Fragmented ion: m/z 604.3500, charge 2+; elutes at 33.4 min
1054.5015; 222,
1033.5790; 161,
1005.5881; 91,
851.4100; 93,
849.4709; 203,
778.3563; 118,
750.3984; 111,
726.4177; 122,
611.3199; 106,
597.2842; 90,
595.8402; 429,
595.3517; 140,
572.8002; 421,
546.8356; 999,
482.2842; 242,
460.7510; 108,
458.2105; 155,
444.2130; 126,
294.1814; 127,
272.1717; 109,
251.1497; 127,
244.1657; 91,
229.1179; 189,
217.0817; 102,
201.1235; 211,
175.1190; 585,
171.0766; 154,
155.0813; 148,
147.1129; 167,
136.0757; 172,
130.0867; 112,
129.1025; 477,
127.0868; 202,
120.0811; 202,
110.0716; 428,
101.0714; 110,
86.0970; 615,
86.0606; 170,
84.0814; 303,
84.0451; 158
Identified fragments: 175.1190: y1 +R, 482.2842: y4 +HGI, 611.3199: y5 +E, 546.8356: y9++, 229.1179: b2 +DL, 726.4177: b6, 460.7510: b8++ +HG, 1033.5790: b9 +I, 750.3984: y6-NH3, 849.4709: y7-NH3, 201.1235: a2, 1005.5881: a9, 595.8402: precursor-NH3++, 84.0451: imm E-H2O, 86.0970: imm L/I, 110.0716: imm H
Best hit: DLIVREHGIR
Estimated probability: 0.99
Modifications: none
Formula: C52H90N18O15
Theoretical neutral mass: 1206.6833 Da
Matched intensity: 54%
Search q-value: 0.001
Protein: Epiplakin (EPPK1, P58107)
Precursor neutral mass: 1206.685 Da
Residues the ladder does not order: I3-R5, H7-G8

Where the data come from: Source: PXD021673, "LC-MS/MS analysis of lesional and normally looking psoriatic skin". Sample origin: Homo sapiens. Sample conditions: material: healthy skin; clinical group: healthy volunteer. Proteolysis was carried out with trypsin. Data were collected with HCD fragmentation on Q Exactive.